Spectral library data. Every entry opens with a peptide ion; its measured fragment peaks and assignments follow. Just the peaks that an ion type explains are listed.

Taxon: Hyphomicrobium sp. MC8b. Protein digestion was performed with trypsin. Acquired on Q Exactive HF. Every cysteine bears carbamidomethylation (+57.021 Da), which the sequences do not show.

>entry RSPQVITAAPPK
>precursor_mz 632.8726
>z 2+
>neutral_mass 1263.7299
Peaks
<peak mz="129.102" i="34"/> [y1-H2O]; <peak mz="130.086" i="10"/> [y1-NH3]; <peak mz="147.113" i="15"/> [y1]
<peak mz="195.112" i="5"/> [int. PP]; <peak mz="226.155" i="21"/> [y2-H2O]; <peak mz="244.138" i="5"/> [b2]
<peak mz="244.165" i="71"/> [y2]; <peak mz="341.219" i="100"/> [y3]; <peak mz="382.724" i="22"/> [b7-H2O++]
<peak mz="391.728" i="11"/> [b7++]; <peak mz="418.243" i="11"/> [b8-H2O++]; <peak mz="551.290" i="12"/> [b5-NH3]
<peak mz="568.319" i="15"/> [b5]; <peak mz="764.444" i="4"/> [b7-H2O]; <peak mz="782.450" i="5"/> [b7]
<peak mz="825.490" i="13"/> [a8]; <peak mz="853.484" i="32"/> [b8]; <peak mz="896.529" i="93"/> [a9]
<peak mz="924.526" i="85"/> [b9]
Est. probability: 0.99

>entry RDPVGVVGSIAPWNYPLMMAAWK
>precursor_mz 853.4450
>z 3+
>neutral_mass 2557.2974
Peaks
<peak mz="183.149" i="28"/> [int. PL-CO]; <peak mz="211.143" i="35"/> [int. PL]; <peak mz="226.119" i="19"/> [b4-NH3++]
<peak mz="256.144" i="33"/> [int. PW-CO]; <peak mz="272.136" i="19"/> [b2]; <peak mz="284.138" i="52"/> [int. PW]
<peak mz="333.193" i="17"/> [y2]; <peak mz="342.187" i="21"/> [int. PLM]; <peak mz="398.181" i="50"/> [int. PWN]
<peak mz="525.279" i="17"/> [b5]; <peak mz="615.298" i="22"/> [int. PLMMAA]; <peak mz="624.346" i="82"/> [b6]
<peak mz="723.413" i="20"/> [b7]; <peak mz="737.344" i="9"/> [y6]; <peak mz="780.435" i="9"/> [b8]
<peak mz="849.459" i="77"/> [b9-H2O]; <peak mz="867.466" i="68"/> [b9]; <peak mz="947.483" i="95"/> [y8]
<peak mz="1023.593" i="74"/> [a11]; <peak mz="1051.590" i="100"/> [b11]; <peak mz="1110.547" i="20"/> [y9]
<peak mz="1224.589" i="25"/> [y10]; <peak mz="1507.721" i="25"/> [y12]
Est. probability: 0.90